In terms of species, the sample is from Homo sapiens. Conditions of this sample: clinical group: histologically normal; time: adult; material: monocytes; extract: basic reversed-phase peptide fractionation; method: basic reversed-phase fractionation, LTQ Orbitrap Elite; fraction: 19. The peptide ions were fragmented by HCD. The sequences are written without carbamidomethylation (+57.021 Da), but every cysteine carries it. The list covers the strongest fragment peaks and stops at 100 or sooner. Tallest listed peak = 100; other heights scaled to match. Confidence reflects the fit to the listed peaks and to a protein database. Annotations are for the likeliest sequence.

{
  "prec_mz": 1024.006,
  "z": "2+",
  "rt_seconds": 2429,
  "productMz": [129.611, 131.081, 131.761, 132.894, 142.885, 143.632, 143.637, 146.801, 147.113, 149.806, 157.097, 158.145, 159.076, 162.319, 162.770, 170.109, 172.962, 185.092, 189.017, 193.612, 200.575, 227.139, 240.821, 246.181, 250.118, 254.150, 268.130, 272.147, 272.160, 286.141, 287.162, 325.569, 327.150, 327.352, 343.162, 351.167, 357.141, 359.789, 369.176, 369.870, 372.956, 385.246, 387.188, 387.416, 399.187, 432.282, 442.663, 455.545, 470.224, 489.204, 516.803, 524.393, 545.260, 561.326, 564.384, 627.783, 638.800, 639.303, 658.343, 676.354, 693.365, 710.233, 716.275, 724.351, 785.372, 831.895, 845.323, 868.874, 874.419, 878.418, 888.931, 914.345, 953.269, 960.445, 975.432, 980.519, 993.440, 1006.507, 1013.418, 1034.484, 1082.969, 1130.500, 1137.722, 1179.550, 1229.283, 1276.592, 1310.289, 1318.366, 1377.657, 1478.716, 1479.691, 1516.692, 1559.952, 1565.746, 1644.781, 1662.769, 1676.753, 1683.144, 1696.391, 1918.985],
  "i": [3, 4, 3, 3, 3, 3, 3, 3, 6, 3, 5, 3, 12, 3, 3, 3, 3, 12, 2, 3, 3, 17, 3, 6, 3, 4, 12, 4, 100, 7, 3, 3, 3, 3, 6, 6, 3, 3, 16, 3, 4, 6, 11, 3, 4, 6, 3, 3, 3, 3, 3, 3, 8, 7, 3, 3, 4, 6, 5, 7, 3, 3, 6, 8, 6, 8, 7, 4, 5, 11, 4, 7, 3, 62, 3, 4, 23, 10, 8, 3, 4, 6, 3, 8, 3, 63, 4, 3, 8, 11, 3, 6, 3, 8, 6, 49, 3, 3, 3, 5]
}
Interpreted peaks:
| m/z | ion |
|---|---|
| 131.081 | a2 |
| 147.113 | y1 |
| 157.097 | internal-PS-CO |
| 159.076 | b2 |
| 185.092 | internal-PS |
| 246.181 | y2 |
| 254.150 | b3-H2O |
| 268.130 | internal-PST-H2O |
| 272.160 | b3 |
| 286.141 | internal-PST |
| 385.246 | b4 |
| 387.188 | internal-PSTT |
| 399.187 | internal-PSVD |
| 432.282 | y4 |
| 561.326 | y5 |
| 638.800 | y12++ |
| 658.343 | y6-H2O |
| 676.354 | y6 |
| 831.895 | y16++ |
| 878.418 | y8 |
| 975.432 | y9-H2O |
| 993.440 | y9 |
| 1179.550 | y11 |
| 1276.592 | y12 |
| 1377.657 | y13 |
| 1644.781 | y16-H2O |
| 1662.769 | y16 |
Rank 1: SAIIPSTTPSVDSDDESVVK (0.99)
PTMs: none | Chemical formula: C86H143N21O36 | Monoisotopic mass: 2046.0005 Da | Explained intensity: 51% | Bonds covered: 13 of 19 | Protein match: Rab11 family-interacting protein 1 (RAB11FIP1, Q6WKZ4) | Residues: 190-209 | Organism: Homo sapiens | Measured neutral mass: 2045.997 Da